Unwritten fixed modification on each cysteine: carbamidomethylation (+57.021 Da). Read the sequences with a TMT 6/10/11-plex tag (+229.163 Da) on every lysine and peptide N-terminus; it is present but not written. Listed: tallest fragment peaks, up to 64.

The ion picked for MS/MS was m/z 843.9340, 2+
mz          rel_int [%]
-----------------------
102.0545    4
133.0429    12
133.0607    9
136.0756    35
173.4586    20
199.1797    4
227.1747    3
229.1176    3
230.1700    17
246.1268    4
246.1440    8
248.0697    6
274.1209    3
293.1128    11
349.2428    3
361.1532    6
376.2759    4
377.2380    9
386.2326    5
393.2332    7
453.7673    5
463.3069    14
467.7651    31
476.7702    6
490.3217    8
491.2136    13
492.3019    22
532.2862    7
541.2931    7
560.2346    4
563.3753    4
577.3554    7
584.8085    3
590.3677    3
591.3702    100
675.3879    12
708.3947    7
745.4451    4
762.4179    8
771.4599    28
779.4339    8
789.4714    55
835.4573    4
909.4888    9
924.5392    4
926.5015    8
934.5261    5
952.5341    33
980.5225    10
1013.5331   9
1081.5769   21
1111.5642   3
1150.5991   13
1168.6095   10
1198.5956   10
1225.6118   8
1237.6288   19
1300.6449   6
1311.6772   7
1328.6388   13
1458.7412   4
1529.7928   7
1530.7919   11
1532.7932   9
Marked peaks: y1 +N = 133.0607, y2 +L = 246.1440, b1 +Y = 393.2332, b2 +V = 492.3019, b3 +V = 591.3702, b5 +PT = 789.4714, b6 +Y = 952.5341, b7 +E = 1081.5769, b8 +S = 1168.6095, b9 +C = 1328.6388, y2-NH3 = 229.1176, b5-H2O = 771.4599, b6-H2O = 934.5261, b8-H2O = 1150.5991, a3 = 563.3753, a6 = 924.5392, a9 = 1300.6449, int(LL-CO) = 199.1797, int(LL) = 227.1747, int(CL-CO) = 246.1268, int(SC) = 248.0697, int(CL) = 274.1209, int(YE) = 293.1128, int(SCL) = 361.1532, int(PTYE) = 491.2136, imm E = 102.0545, imm C(cam) = 133.0429, imm Y = 136.0756, cleaved tag = 230.1700
Putative peptide: YVVPTYESCLLN, probability 0.99
PTMs: only the fixed ones; Formula: C74[13C]4H120N15[15N]O23S; Error: -0.2 ppm; Intensity explained: 61%; Taxon: Homo sapiens; Order taken from the database: P4-T5

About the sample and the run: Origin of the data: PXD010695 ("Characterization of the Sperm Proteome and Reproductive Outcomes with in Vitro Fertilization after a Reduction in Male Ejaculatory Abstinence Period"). Origin (species): Homo sapiens. The peptides come from proteins digested with trypsin. Instrument and fragmentation method: Orbitrap Fusion, HCD.